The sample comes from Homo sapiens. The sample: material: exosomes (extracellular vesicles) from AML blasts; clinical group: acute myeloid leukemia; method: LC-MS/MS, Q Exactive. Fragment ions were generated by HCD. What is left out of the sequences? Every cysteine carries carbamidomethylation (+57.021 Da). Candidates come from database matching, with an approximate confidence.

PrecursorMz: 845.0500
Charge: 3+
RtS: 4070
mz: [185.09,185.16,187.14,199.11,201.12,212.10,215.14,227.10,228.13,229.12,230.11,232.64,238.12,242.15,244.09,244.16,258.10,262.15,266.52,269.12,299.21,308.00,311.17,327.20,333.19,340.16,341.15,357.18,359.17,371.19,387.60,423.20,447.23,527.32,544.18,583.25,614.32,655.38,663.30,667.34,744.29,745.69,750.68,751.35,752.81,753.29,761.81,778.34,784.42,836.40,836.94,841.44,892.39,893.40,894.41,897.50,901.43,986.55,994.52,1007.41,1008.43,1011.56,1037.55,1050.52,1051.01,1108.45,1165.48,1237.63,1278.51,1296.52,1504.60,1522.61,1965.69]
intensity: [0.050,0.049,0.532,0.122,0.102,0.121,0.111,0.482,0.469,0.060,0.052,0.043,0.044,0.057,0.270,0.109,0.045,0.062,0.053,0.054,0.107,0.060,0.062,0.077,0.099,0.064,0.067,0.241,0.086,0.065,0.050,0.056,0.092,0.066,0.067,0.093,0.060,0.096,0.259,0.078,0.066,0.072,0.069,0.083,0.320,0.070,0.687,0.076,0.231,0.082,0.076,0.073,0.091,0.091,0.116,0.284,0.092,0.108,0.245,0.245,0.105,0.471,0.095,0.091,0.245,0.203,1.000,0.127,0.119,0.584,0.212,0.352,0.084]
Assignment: VAGVSLQELNPEMGTDNDSENWK
Confidence: near certain
Modified residues: none | Theoretical neutral mass: 2532.1438 Da | Mass error: -6.2 ppm | Protein match: L-lactate dehydrogenase B chain (LDHB, P07195)
Peak annotations: 199.11 int(PE-CO) | 201.12 int(SL) | 212.10 int(NP) | 227.10 int(PE) | 228.13 b3 | 242.15 int(LQ) | 244.09 int(EN) | 299.21 a4 | 327.20 b4 | 333.19 y2 | 341.15 int(NPE) | 357.18 int(ELN) | 371.19 int(LQE) | 447.23 y3 | 527.32 b6 | 583.25 y10(2+) | 655.38 b7 | 663.30 y5 | 752.81 y13-H2O(2+) | 753.29 y13-NH3(2+) | 761.81 y13(2+) | 778.34 y6 | 784.42 b8 | 892.39 y7 | 893.40 y7 13C | 897.50 b9 | 994.52 b10-NH3 | 1007.41 y8 | 1011.56 b10 | 1108.45 y9 | 1165.48 y10 | 1237.63 b12 | 1278.51 y11-H2O | 1296.52 y11 | 1504.60 y13-H2O | 1522.61 y13